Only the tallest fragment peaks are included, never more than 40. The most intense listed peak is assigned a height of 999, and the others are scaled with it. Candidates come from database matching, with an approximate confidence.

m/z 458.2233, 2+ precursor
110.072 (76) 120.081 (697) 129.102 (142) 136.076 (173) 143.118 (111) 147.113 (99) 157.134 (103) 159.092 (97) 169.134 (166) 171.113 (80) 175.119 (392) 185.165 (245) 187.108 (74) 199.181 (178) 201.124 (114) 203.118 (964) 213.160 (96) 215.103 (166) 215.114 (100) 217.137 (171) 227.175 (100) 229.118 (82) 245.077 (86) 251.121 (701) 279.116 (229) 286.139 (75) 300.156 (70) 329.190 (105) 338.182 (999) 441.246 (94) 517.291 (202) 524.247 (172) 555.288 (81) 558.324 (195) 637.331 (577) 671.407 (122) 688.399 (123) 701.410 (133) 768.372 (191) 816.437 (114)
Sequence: FMLADYR, probability 0.98
Modifications: none; Formula: C42H62N10O11S; Theoretical neutral mass: 914.4320 Da; Error: +0.0 ppm; Intensity explained: 48%; Bond coverage: 5 of 6; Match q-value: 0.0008; Protein match: ESX-1 secretion system protein EccCb1 (eccCb1, P9WNB1)
Matched peaks:
110.072 (76)(?) 120.081 (697)(immonium F) 129.102 (142)(?) 136.076 (173)(immonium Y) 143.118 (111)(?) 147.113 (99)(?) 157.134 (103)(?) 159.092 (97)(?) 169.134 (166)(?) 171.113 (80)(?) 175.119 (392)(y1+) 185.165 (245)(?) 187.108 (74)(?) 199.181 (178)(?) 201.124 (114)(?) 203.118 (964)(?) 213.160 (96)(?) 215.103 (166)(?) 215.114 (100)(?) 217.137 (171)(?) 227.175 (100)(?) 229.118 (82)(?) 245.077 (86)(?) 251.121 (701)(a2+) 279.116 (229)(b2+) 286.139 (75)(?) 300.156 (70)(int(LAD)) 329.190 (105)(?) 338.182 (999)(y2+) 441.246 (94)(?) 517.291 (202)(?) 524.247 (172)(y4+) 555.288 (81)(?) 558.324 (195)(?) 637.331 (577)(y5+) 671.407 (122)(?) 688.399 (123)(?) 701.410 (133)(?) 768.372 (191)(y6+) 816.437 (114)(?)

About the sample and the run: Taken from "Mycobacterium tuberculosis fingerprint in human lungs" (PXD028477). The study's record names Homo sapiens and Mycobacterium tuberculosis H37Rv. Conditions of this sample: material: exhaled breath condensate; extract: total protein, trypsin digest. The peptides come from proteins digested with trypsin. Acquisition instrument: Q Exactive HF-X.